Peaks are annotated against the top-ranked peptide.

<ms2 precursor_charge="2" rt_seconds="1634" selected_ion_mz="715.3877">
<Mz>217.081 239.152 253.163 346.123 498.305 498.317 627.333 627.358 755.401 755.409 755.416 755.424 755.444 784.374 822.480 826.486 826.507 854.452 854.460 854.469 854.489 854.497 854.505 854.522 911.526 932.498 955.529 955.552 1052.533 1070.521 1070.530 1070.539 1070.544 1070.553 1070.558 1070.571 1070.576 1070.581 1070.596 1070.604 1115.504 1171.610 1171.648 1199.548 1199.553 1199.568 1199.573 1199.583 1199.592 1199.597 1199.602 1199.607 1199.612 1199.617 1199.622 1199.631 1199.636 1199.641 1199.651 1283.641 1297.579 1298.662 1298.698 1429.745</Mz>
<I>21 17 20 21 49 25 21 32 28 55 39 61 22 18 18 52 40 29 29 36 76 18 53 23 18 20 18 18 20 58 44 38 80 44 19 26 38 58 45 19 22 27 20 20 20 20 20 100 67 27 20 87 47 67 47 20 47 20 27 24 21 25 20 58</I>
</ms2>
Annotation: 1070.54: b10; 1199.59: b11; 1429.75: prec; 826.49: a8; 498.31: b4; 854.47: b8; 627.36: b5; 755.40: b7; 1171.61: a11; 1298.66: b12; 253.16: b2-NH3; 1052.53: b10-H2O; 955.53: b9
Shortlist:
1. IRLDEAGVTDEVL - 0.75
2. LRLDEAGVTDEVL - 0.20
Mass alone cannot separate the I and L versions.
Observed mass: 1428.761 Da

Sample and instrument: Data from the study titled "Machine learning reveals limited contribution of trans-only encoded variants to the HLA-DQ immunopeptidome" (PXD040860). The sample analysed here came from Homo sapiens. Conditions of this sample: run type: fraction series; strain: IHW09063; material: HLA-homozygous B lymphoblastoid cells; medium: RPMI with 15% fetal bovine serum and sodium pyruvate; extract: HLA-DQ-bound peptides (SPVL3 antibody affinity eluate); fraction: RP-HPLC fraction 22. The peptides were not produced by a protease digestion step. Measured on TripleTOF 5600.